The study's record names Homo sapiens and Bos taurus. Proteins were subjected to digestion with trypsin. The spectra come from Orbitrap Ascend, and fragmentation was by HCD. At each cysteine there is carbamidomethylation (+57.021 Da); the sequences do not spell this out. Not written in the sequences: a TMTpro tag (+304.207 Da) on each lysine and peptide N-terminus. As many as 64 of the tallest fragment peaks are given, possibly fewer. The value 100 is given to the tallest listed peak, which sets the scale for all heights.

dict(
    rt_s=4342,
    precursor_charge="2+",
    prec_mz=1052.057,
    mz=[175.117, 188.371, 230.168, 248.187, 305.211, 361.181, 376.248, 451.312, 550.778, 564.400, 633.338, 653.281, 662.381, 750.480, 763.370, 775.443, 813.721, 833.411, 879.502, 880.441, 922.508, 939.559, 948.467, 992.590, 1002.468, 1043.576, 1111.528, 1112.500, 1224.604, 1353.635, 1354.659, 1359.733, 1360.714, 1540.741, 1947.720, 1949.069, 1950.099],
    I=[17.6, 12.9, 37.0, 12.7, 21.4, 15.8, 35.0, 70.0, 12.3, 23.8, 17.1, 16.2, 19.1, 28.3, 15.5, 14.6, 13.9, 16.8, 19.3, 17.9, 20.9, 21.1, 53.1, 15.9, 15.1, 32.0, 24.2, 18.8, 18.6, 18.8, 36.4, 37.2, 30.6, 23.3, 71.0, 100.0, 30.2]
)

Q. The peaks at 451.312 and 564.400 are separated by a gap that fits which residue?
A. With a residue mass of 113.084, leucine or isoleucine (L/I) matches the gap of 113.088.

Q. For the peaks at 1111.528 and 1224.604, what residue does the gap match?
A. For a gap of 113.076, the match is leucine or isoleucine (L/I), with residue mass 113.084.

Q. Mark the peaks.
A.
305.211	cleaved tag
376.248	b1
451.312	y1
564.400	y2
633.338	b3
750.480	y3
833.411	b5
948.467	b6
992.590	y5
1111.528	b7
1224.604	b8
1353.635	b9

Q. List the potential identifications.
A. {"AQEEADYIEWLK": "secure, 99%"}